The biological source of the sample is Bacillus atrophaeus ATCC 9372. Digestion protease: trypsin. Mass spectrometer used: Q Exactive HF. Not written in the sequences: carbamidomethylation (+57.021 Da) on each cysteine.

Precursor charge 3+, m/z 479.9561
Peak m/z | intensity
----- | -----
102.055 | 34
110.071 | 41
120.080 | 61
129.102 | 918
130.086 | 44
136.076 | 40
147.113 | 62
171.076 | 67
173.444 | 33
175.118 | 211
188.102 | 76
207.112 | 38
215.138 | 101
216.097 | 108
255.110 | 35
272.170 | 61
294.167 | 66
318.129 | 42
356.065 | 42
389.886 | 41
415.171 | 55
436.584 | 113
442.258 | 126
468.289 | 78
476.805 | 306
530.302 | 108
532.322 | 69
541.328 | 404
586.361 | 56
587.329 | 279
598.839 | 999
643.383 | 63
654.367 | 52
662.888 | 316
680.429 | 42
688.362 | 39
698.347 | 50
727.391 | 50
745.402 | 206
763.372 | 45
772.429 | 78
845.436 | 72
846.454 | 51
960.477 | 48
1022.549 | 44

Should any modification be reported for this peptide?
Negative.

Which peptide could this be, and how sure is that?
LKDEPLRGAALVR
Estimated confidence: 99%

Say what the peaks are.
imm. E 102.055, y1 175.118, y12(3+) 442.258, y9-NH3(2+) 468.289, y9(2+) 476.805, y10-H2O(2+) 532.322, y10(2+) 541.328, y6 586.361, y11(2+) 598.839, y12-NH3(2+) 654.367, y12(2+) 662.888
Looks chimeric with: STEIGQLGR [z=2] - b3 318.129, y5 530.302, y6 643.383, y7 772.429